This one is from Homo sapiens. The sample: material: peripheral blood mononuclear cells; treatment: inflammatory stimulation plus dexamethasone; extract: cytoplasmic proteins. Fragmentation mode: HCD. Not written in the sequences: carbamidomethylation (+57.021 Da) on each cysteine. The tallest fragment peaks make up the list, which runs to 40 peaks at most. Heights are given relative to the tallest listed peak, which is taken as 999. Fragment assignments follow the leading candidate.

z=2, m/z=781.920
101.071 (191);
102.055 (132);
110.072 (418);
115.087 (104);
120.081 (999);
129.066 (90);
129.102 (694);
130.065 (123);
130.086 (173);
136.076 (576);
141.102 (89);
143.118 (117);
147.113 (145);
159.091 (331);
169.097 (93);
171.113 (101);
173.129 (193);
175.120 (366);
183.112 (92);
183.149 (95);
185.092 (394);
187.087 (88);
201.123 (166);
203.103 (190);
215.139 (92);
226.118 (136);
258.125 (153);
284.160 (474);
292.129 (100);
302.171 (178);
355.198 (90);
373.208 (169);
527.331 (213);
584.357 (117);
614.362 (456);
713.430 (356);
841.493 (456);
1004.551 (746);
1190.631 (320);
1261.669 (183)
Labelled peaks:
* 101.07 = imm. Q
* 136.08 = imm. Y
* 143.12 = int. VA-CO
* 159.09 = imm. W
* 171.11 = int. VA
* 173.13 = int. TV-CO
* 175.12 = y1
* 183.11 = int. TV-H2O
* 185.09 = b2-H2O
* 201.12 = int. TV
* 203.10 = b2
* 258.13 = int. AW
* 284.16 = b3-H2O
* 292.13 = int. YQ
* 302.17 = b3
* 355.20 = b4-H2O
* 373.21 = b4
* 527.33 = y5
* 614.36 = y6
* 713.43 = y7
* 841.49 = y8
* 1004.55 = y9
* 1190.63 = y10
* 1261.67 = y11
Peptide candidates:
1. TTVAWYQVSPLAAR: 0.99
Mods: none
Calculated mass: 1561.8253 Da
Bonds covered: 9 of 13
Protein: Translocator protein (TSPO, P30536)
Location: 122-135
Species: Homo sapiens
Precursor neutral mass: 1561.825 Da